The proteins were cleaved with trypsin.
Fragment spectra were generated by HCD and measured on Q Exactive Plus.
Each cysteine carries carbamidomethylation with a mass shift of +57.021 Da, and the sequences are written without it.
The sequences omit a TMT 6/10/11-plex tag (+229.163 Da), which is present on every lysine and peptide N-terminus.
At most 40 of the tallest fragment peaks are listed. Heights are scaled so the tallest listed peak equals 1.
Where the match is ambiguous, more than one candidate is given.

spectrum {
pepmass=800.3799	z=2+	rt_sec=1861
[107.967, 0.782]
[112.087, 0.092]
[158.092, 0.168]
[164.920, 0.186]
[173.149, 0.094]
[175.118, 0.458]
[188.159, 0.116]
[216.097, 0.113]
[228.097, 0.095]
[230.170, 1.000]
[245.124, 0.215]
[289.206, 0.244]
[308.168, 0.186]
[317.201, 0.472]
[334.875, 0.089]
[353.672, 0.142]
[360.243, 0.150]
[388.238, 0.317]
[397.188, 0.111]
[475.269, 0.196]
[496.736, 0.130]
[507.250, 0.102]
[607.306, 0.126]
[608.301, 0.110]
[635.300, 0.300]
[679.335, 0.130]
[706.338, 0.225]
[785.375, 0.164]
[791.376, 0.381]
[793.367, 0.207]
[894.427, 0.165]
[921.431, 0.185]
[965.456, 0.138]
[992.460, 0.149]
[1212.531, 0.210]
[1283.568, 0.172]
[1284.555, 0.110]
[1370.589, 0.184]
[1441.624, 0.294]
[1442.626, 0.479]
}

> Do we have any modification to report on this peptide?
No, none to report.

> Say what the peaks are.
175.12 → y1 +R
507.25 → y5
608.30 → y6 +T
679.34 → y7 +A
894.43 → y9 +SQ
965.46 → y10 +A
1212.53 → y12 +SC
1283.57 → y13 +A
317.20 → b1 +S
388.24 → b2 +A
475.27 → b3 +S
635.30 → b4 +C
706.34 → b5 +A
793.37 → b6 +S
921.43 → b7 +Q
992.46 → b8 +A
158.09 → y1-NH3
245.12 → y2-NH3
289.21 → a1
360.24 → a2
607.31 → a4
791.38 → prec-H2O++
216.10 → internal SQ
112.09 → immonium R-NH3
230.17 → cleaved tag

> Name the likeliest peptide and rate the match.
SASCASQATSSASR
Confidence in the match: 0.99

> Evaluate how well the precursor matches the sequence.
theoretical_mz=800.3833; error=-4.3 ppm.

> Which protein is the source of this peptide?
RecQ-like DNA helicase BLM (Blm, O88700), residues 1380 to 1393.

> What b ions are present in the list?
b1, b2, b3, b4, b5, b6, b7 and b8.